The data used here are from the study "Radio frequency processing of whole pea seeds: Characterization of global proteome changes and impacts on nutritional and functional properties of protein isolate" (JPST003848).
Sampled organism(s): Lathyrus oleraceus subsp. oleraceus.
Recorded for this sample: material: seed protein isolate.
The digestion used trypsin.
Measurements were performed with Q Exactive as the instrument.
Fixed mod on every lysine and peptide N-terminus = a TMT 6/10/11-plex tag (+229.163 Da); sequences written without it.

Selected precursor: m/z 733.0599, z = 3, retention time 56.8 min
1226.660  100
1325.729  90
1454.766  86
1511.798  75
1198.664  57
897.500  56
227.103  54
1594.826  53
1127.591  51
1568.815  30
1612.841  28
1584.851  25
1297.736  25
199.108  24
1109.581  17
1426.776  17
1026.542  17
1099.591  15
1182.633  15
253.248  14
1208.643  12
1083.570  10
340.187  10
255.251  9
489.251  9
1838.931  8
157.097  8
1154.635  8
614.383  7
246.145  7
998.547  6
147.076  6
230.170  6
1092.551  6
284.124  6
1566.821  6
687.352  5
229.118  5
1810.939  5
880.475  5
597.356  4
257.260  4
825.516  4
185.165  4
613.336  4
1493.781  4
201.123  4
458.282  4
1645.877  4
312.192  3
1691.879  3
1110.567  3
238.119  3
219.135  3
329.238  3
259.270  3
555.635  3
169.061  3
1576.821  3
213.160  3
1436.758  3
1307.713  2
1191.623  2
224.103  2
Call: VERPADETVVEGTPEIVGA
Assignment confidence: almost certain, 99%
Mods: only the fixed ones
Elemental formula: C92[13C]4H158N23[15N]O34
Mass error: +4.6 ppm
Bond coverage: 14 of 18
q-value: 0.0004
Protein match: Small ribosomal subunit protein eS1 (KIW84_046421, A0A9D5AY71)
Residues: 280-298
Precursor neutral mass: 2196.158 Da
Residues the ladder does not order: P4-D6, P14-E15, G18-A19
Ions assigned: 147.08 -> y2; 157.10 -> VG internal; 185.17 -> IV-CO internal; 199.11 -> TP internal; 201.12 -> TV internal; 213.16 -> IV internal; 227.10 -> PE internal; 229.12 -> VE internal; 230.17 -> whole tag; 246.15 -> y3; 284.12 -> PAD internal; 329.24 -> b1; 340.19 -> PEI internal; 458.28 -> b2; 597.36 -> b3-NH3; 614.38 -> b3; 880.48 -> b6-NH3; 897.50 -> b6; 998.55 -> a7; 1026.54 -> b7; 1099.59 -> a8; 1109.58 -> b8-H2O; 1110.57 -> b8-NH3; 1127.59 -> b8; 1198.66 -> a9; 1208.64 -> b9-H2O; 1226.66 -> b9; 1297.74 -> a10; 1307.71 -> b10-H2O; 1325.73 -> b10; 1426.78 -> a11; 1436.76 -> b11-H2O; 1454.77 -> b11; 1493.78 -> b12-H2O; 1511.80 -> b12; 1584.85 -> a13; 1594.83 -> b13-H2O; 1612.84 -> b13; 1691.88 -> b14-H2O; 1810.94 -> a15; 1838.93 -> b15